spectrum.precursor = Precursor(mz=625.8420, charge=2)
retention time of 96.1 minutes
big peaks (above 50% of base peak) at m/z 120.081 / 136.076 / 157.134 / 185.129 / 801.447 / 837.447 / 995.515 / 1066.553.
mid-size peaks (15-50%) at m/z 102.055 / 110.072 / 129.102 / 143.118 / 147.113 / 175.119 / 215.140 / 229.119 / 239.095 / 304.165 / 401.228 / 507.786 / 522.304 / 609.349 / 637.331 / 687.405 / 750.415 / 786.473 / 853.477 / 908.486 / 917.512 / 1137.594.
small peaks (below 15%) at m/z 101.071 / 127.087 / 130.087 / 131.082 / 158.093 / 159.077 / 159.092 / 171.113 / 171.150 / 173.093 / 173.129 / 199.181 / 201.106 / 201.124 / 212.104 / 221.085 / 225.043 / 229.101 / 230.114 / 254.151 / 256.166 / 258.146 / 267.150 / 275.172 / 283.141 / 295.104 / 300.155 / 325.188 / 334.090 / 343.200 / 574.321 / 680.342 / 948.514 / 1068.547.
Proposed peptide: IAASASIDSFIR
Conf.: 0.50
Lower-ranked matches: IAASASLDSFIR (0.50)
Fragment ions for the first candidate: 175.12 -> y1; 522.30 -> y4; 637.33 -> y5; 750.42 -> y6; 837.45 -> y7; 908.49 -> y8; 995.52 -> y9; 1066.55 -> y10; 1137.59 -> y11; 185.13 -> b2; 256.17 -> b3; 343.20 -> b4; 158.09 -> y1-NH3; 325.19 -> b4-H2O; 157.13 -> a2; 131.08 -> internal-AS-CO; 159.08 -> internal-AS; 173.13 -> internal-SI-CO; 201.12 -> internal-SI; 212.10 -> internal-AAS-H2O; 229.12 -> internal-ID; 230.11 -> internal-AAS; 120.08 -> immonium F

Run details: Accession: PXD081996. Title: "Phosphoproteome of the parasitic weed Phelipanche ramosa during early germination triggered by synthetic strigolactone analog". Proteolysis was carried out with trypsin. Peptides were fragmented with HCD and the spectra were recorded on Orbitrap Exploris 240.